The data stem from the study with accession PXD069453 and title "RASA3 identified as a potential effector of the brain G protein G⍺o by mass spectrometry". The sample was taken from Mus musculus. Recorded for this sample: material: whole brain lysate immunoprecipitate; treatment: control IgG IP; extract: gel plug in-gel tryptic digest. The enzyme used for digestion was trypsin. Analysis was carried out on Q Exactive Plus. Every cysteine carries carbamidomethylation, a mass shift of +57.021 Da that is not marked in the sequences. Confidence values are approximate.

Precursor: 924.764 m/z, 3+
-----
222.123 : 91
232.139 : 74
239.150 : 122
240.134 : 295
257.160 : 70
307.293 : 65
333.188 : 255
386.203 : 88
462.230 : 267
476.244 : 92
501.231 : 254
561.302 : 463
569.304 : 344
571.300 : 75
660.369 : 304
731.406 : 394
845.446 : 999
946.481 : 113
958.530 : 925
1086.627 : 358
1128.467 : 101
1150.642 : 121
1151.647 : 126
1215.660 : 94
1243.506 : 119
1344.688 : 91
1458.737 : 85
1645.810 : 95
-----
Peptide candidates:
- KQEDFM[+15.9949]TTMDANEEKINAVVETGR - 0.65
- KQEDFMTTM[+15.9949]DANEEKINAVVETGR - 0.35
The fragments leave the site open.
Protein: Spectrin beta chain, non-erythrocytic 1 (Sptbn1, Q62261) | Position in protein: 1210-1233 | Protein's organism: Mus musculus | Observed mass: 2771.270 Da
Matched peaks, assuming the first: y2 (232.139); b2-H2O (239.150); b2-NH3 (240.134); b2 (257.160); y3 (333.188); b3 (386.203); y4 (462.230); b4 (501.231); y5 (561.302); y6 (660.369); y7 (731.406); y8 (845.446); y9 (958.530); y10 (1086.627); b9 (1128.467); y11 (1215.660); b10 (1243.506); y13 (1458.737)